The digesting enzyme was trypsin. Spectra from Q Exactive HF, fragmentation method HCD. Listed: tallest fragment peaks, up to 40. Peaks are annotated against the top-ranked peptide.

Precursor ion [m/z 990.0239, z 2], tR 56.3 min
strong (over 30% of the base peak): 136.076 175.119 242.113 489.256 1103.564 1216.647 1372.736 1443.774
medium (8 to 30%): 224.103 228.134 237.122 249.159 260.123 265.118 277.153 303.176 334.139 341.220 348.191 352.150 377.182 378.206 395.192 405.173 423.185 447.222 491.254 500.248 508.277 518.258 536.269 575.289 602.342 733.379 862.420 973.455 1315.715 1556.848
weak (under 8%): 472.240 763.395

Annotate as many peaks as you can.
- y9, 1216.647
- y11, 1372.736
- y12, 1443.774
- y8, 1103.564
- y3, 489.256
- b3-H2O, 242.113
- imm. Y, 136.076
- y1, 175.119
- b4-H2O, 405.173
- y5, 733.379
- y2, 303.176
- y6, 862.420
- y10, 1315.715
- y4, 602.342
- internal-TY, 265.118
- internal-STY-H2O, 334.139
- internal-YL, 277.153
- y13, 1556.848
- internal-YLA, 348.191
- a5, 508.277
- b5-H2O, 518.258
- internal-TY-CO, 237.122
- a4, 395.192
- b3, 260.123
- b4, 423.185
- b5, 536.269
- internal-YL-CO, 249.159
- internal-STY, 352.150
- internal-LAGV, 341.220
- y7-NH3, 973.455
- internal-AGV, 228.134
- b8, 763.395

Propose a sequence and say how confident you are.
ASTYLAGVLIQEMIWQR, 0.99

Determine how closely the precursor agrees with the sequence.
The error is -0.7 ppm, given a calculated m/z of 990.0246.

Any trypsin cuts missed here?
Count: 0.